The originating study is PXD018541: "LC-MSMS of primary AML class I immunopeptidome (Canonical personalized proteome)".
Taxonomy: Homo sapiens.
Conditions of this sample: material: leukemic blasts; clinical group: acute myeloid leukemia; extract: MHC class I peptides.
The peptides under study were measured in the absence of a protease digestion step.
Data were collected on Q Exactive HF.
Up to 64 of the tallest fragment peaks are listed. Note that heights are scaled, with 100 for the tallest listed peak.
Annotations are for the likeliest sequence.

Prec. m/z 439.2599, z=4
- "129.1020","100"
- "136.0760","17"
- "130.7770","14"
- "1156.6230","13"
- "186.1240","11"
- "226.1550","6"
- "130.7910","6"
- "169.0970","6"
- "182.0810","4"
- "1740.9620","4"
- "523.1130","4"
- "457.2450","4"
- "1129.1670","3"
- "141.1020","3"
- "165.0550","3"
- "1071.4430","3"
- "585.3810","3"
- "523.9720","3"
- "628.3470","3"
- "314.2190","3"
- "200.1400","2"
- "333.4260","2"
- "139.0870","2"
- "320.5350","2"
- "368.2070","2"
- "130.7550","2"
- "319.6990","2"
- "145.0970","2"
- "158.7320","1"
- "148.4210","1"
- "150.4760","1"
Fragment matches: 182.08 y1 +Y, 457.25 y3 +KF, 1156.62 y9, 628.35 y10++ +V, 186.12 b2 +GK, 314.22 b3 +K, 200.14 b6+++ +GKV, 169.10 b2-NH3, 136.08 imm Y
First choice: GKKGKVGKSRRDKFY (confidence 90%)
Modified residues: none
Error: -0.4 ppm
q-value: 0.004
Measured neutral mass: 1753.010 Da